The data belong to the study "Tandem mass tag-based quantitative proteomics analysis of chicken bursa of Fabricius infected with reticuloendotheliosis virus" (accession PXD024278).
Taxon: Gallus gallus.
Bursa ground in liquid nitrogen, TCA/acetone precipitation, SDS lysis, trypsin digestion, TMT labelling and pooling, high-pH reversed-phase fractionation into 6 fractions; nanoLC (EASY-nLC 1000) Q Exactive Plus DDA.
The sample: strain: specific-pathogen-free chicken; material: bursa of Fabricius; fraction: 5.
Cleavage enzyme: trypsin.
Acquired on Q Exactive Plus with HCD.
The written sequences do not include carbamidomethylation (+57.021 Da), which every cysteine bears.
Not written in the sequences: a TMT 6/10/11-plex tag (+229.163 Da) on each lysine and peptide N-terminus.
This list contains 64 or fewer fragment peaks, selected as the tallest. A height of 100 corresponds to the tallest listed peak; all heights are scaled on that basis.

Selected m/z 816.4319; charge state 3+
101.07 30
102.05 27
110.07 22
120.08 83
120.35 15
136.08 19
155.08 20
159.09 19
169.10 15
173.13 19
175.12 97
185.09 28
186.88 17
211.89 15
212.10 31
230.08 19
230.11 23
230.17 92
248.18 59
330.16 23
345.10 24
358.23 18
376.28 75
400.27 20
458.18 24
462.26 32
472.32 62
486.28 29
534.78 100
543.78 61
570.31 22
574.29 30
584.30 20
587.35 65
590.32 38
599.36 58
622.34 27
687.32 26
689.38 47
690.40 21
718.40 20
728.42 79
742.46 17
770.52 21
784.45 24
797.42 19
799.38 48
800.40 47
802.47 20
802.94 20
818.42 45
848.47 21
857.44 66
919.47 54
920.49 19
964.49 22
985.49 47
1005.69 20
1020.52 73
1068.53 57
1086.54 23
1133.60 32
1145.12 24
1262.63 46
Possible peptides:
  QQLEEQTVELTTEVQSLSR: 0.99
Molecular formula: C100[13C]4H176N27[15N]O39
Calculated mass: 2446.2754 Da
Error: -0.6 ppm
Share of listed intensity explained: 45%
Bonds covered: 16 of 18
From protein: RAD50 double strand break repair protein (RAD50, A0A8V0YV55)
Position in protein: 886-904
Taxon: Gallus gallus
Fragment assignments:
- 175.12: y1 +R
- 462.26: y4 +SLS
- 590.32: y5 +Q
- 689.38: y6 +V
- 818.42: y7 +E
- 919.47: y8 +T
- 1020.52: y9 +T
- 1133.60: y10 +L
- 1262.63: y11 +E
- 358.23: b1 +Q
- 486.28: b2 +Q
- 599.36: b3 +L
- 728.42: b4 +E
- 857.44: b5 +E
- 985.49: b6 +Q
- 1086.54: b7 +T
- 800.40: y7-H2O
- 1068.53: b7-H2O
- 330.16: internal-TVE
- 101.07: imm Q
- 102.05: imm E
- 230.17: whole tag